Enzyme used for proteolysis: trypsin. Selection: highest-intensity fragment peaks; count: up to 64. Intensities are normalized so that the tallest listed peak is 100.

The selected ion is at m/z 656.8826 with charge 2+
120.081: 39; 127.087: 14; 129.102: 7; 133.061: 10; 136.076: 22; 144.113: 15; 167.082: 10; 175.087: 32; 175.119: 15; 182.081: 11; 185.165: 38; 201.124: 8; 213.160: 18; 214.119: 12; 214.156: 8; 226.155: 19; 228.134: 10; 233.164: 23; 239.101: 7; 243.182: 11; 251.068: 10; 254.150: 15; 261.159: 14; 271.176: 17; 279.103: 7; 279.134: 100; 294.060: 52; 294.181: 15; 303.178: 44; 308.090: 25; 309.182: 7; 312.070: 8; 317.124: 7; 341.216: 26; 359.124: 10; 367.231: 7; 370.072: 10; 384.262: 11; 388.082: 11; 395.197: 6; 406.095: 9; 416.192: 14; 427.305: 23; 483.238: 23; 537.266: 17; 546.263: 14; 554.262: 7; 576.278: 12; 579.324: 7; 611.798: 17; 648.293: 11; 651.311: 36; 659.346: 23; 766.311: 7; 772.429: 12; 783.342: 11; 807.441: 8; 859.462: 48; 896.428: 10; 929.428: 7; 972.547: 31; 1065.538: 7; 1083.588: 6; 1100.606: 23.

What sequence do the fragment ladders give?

The precursor, m/z 656.8826 with charge state 2+, has neutral mass 1311.751 Da.

y fragments, read from the C-terminus, starting with one water and one proton (19.018):
y1 175.119: +156.101 = R
y2 303.178: +128.059 = Q
y4 546.263: +243.085 = a gap that could be D + Q, or E + N, or G + W
y5 659.346: +113.083 = L/I
y6 772.429: +113.083 = L/I
y7 859.462: +87.033 = S
y8 972.547: +113.085 = L/I
y9 1100.606: +128.059 = Q
Step from the last y ion to MH+: 212.15 = a gap that could be L/I + V

b series, N-terminal residue first, counted from a proton (1.007):
b2 213.160: +212.153 = a gap that could be L/I + V
b3 341.216: +128.056 = Q

These singly charged ions give only part of the sequence: [212.153 Da]QLSLL[243.085 Da]QR. Leu and Ile weigh the same, so both are written L.

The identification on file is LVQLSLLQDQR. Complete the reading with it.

- LV: calculated 212.152, observed 212.153
- QD: calculated 243.086, observed 243.085
Calculated mass 1311.751 Da; observed 1311.751 Da.

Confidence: confident, 99%
Interpreted peaks:
| m/z | ion |
|---|---|
| 175.12 | y1 |
| 185.17 | a2 |
| 213.16 | b2 |
| 303.18 | y2 |
| 341.22 | b3 |
| 546.26 | y4 |
| 659.35 | y5 |
| 772.43 | y6 |
| 859.46 | y7 |
| 972.55 | y8 |
| 1083.59 | y9-NH3 |
| 1100.61 | y9 |